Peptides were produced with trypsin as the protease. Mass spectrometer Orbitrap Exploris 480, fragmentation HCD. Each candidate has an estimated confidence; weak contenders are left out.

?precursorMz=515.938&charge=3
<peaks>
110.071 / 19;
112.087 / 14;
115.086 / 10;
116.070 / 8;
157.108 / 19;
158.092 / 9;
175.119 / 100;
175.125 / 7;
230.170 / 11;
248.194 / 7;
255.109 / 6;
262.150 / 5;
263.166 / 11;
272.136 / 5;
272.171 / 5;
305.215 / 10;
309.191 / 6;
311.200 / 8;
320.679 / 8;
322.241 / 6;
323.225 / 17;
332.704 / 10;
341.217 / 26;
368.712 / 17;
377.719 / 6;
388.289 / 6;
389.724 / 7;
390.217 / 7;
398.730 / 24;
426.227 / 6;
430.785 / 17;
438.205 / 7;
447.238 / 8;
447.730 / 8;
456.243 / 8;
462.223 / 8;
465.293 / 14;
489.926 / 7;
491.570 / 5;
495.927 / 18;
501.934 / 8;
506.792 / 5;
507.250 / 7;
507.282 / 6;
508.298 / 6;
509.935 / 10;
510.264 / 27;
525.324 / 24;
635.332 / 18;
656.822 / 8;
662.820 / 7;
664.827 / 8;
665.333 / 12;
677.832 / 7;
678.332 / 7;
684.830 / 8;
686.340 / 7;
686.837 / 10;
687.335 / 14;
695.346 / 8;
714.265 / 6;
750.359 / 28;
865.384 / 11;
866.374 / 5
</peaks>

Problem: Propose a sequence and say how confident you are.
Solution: (+304.21)-NTDDDRPPRR - 0.95

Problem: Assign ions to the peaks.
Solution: 175.119: y1, 525.324: y4, 263.166: y4++, 341.217: y5++, 398.730: y6++, 456.243: y7++, 635.332: b3, 750.359: b4, 865.384: b5, 157.108: y1-H2O, 158.092: y1-NH3, 508.298: y4-NH3, 332.704: y5-NH3++, 389.724: y6-H2O++, 390.217: y6-NH3++, 447.238: y7-H2O++, 447.730: y7-NH3++, 677.832: b9-NH3++, 509.935: precursor-H2O+++, 510.264: precursor-NH3+++, 272.136: DR internal, 112.087: Imm-R-NH3, 305.215: whole tag, 678.332: b9-NH3++ M+1

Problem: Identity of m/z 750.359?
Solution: The ion b4 accounts for m/z 750.359: the first 4 residues (NTDD), charge 1+.